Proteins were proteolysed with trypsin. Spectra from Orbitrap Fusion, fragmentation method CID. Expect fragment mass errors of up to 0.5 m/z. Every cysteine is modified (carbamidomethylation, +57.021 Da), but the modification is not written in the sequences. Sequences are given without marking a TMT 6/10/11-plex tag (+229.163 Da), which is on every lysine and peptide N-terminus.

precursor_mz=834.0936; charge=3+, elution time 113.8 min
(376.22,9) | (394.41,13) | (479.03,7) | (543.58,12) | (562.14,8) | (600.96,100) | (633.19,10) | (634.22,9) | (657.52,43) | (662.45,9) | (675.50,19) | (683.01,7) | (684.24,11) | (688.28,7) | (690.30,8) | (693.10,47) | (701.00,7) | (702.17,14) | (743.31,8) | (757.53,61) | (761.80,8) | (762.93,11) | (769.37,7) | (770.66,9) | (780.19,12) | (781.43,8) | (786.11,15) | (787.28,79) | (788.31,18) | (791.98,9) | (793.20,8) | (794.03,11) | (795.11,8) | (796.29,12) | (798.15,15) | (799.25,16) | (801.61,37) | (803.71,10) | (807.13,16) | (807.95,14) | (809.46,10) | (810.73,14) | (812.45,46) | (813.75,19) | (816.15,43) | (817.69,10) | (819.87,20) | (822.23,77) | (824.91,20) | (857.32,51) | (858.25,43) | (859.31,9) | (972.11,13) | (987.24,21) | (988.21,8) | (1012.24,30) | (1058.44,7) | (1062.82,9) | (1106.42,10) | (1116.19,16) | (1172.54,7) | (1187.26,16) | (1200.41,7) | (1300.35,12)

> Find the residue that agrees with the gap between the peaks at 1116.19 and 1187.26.
The distance between the peaks is 71.07, which fits the residue mass of alanine (A), 71.04.

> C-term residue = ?
The residue is arginine (R).

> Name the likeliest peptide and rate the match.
{"IRESIQEDLAEEAPCLQGGR": "99%"}

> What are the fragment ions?
b8(2+) = 600.96 | y7 = 787.28 | b12(2+) = 822.23 | b11(2+) = 757.53 | b13(2+) = 857.32 | b10(2+) = 693.10 | b9(2+) = 657.52 | y9 = 987.24 | y7+i = 788.31 | y10 = 1116.19 | y11 = 1187.26 | y12 = 1300.35 | b17(2+) = 1106.42 | y9+i = 988.21 | y6 = 690.30 | y7-H2O = 769.37 | a8 = 1172.54 | b8 = 1200.41

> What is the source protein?
Phosphatidylinositol 3,4,5-trisphosphate 5-phosphatase 2 (INPPL1, O15357), residues 1173 to 1192.

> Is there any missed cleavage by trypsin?
1, located after R2.